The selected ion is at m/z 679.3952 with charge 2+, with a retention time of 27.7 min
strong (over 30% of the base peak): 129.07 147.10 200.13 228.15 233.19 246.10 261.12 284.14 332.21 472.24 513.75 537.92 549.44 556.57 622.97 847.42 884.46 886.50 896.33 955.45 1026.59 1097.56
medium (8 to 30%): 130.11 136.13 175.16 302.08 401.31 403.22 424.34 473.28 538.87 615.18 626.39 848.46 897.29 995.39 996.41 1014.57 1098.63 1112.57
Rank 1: LFAAAGQKVPEVK
Confidence: 99%
Modified residues: none
Chemical formula: C63H104N16O17
Precursor mass error: -0.5 ppm
Matched intensity: 57%
Bonds covered: 8 of 12
Measured neutral mass: 1356.776 Da
Stretches of unproven order: G6-V9, P10-E11
Identified fragments:
ion	m/z
y1-H2O	129.07
y1	147.10
y2-H2O	228.15
a2	233.19
y2	246.10
b2	261.12
b3	332.21
b4	403.22
y4	472.24
y4 isotope	473.28
y10^2	513.75
y11^2	549.44
y12^2	622.97
y8	884.46
b9	886.50
y9	955.45
y10	1026.59
y11	1097.56
y11 isotope	1098.63
b11	1112.57

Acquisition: Peptides were generated by digestion with trypsin. The spectra come from Orbitrap Fusion, and fragmentation was by HCD. MS2 resolution: low (0.5 m/z tolerance).